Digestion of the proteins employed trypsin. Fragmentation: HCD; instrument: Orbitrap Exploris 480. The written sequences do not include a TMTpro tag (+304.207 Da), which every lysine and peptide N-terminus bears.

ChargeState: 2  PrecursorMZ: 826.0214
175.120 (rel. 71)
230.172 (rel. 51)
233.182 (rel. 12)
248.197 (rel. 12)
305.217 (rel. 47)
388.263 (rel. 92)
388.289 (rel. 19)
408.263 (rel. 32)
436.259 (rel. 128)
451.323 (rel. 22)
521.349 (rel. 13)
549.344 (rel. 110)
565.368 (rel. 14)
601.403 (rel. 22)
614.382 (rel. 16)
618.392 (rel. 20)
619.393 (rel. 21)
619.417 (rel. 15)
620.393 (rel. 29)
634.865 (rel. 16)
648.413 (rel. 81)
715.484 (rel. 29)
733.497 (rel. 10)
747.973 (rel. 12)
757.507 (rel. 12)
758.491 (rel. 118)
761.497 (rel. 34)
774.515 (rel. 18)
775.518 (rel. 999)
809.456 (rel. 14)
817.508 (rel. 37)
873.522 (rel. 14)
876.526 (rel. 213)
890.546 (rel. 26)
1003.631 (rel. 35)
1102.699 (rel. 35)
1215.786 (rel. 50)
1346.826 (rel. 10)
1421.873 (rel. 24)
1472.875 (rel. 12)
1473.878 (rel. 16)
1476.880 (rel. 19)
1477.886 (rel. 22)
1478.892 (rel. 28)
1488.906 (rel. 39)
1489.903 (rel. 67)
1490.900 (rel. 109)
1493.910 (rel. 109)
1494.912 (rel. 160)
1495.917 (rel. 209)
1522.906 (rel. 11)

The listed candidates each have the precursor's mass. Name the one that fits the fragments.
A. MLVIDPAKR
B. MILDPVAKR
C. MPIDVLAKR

The answer is A. The number of matched b and y ions is 12 for A, 5 for B and 3 for C.

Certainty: 99%
Ion assignments: 175.120 y1; 775.518 y4; 388.263 y4^2+; 890.546 y5; 1003.631 y6; 1102.699 y7; 1215.786 y8; 436.259 b1; 549.344 b2; 648.413 b3; 761.497 b4; 876.526 b5; 757.507 y4-H2O; 758.491 y4-NH3; 873.522 y5-NH3; 408.263 a1; 521.349 a2; 817.508 prec-NH3^2+; 601.403 int(PAK); 305.217 tag ion